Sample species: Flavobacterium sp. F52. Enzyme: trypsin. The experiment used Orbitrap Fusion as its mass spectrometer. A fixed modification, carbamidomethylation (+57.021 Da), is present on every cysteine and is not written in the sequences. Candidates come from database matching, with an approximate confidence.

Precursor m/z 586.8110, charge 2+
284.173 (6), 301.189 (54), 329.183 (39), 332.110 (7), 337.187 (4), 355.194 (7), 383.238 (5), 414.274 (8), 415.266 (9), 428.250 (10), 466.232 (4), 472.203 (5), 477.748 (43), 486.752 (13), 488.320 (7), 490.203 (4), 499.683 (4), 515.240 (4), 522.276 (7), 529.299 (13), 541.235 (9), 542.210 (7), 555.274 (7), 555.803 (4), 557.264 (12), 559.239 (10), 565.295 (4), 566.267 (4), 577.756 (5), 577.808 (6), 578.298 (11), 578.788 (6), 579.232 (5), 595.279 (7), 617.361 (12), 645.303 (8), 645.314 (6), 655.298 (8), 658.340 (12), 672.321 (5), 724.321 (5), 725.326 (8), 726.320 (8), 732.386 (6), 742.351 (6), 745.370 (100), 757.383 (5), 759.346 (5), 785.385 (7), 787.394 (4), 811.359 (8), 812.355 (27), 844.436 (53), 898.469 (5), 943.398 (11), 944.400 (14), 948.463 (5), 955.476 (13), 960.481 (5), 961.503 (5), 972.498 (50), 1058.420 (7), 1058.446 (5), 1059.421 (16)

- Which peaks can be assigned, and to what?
  y7 745.370, y3 301.189, y8 844.436, y9 972.498, y9-H2O^2 477.748, b3 329.183, y5 529.299, y9-NH3 955.476, y9^2 486.752, y6 658.340, prec-NH3^2 578.298, b4 428.250, y4 414.274, int(SED) 332.110, prec-H2O^2 577.808, b7 759.346

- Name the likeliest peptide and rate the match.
  1) TVQVSEDLPGK, probability 99%

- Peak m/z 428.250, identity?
  m/z 428.250, ion b4, the first 4 residues (TVQV), charge 1+.